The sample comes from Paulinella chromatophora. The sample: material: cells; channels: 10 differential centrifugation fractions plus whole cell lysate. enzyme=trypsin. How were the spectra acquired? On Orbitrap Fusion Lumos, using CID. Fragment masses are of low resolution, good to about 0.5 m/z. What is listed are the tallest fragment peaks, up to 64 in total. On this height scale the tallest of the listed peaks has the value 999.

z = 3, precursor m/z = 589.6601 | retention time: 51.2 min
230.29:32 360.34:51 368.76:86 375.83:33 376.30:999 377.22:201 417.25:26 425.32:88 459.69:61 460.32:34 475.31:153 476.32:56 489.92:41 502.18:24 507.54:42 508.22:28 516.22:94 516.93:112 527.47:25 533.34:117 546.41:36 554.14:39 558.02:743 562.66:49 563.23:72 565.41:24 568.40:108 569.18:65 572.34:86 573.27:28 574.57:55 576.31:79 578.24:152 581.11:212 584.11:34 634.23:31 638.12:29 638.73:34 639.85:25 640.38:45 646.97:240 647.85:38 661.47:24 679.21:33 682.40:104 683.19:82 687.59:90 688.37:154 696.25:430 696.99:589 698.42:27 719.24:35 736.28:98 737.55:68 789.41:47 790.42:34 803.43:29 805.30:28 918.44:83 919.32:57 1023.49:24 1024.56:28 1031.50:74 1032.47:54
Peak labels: 376.30 is y1; 475.31 is y2; 736.28 is y4; 368.76 is y4++; 425.32 is y5++; 489.92 is y6++; 661.47 is b5; 789.41 is b6; 918.44 is b7; 459.69 is b7++; 1031.50 is b8; 516.22 is b8++; 646.97 is b10++; 696.25 is b11++; 572.34 is y3-NH3; 687.59 is b11-H2O++; 377.22 is y1 13C; 476.32 is y2 13C; 573.27 is y3-NH3 13C; 919.32 is b7 13C; 1032.47 is b8 13C
Proposed peptide: LLRDYQELM(ox)NVK(tmt)
Reliability: near certain, 98%
Modified residues: oxidation on M9 and a TMT 6/10/11-plex tag on K12; Mass error: -0.8 ppm; Explained intensity: 46%; Backbone bonds with an ion: 6 of 11; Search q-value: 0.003; Source protein: Keratin, type II cytoskeletal 2 epidermal (KRT2, P35908); Protein positions: 459-470; Precursor neutral mass: 1765.958 Da; Residues the ladder does not order: L1-Y5, M9-N10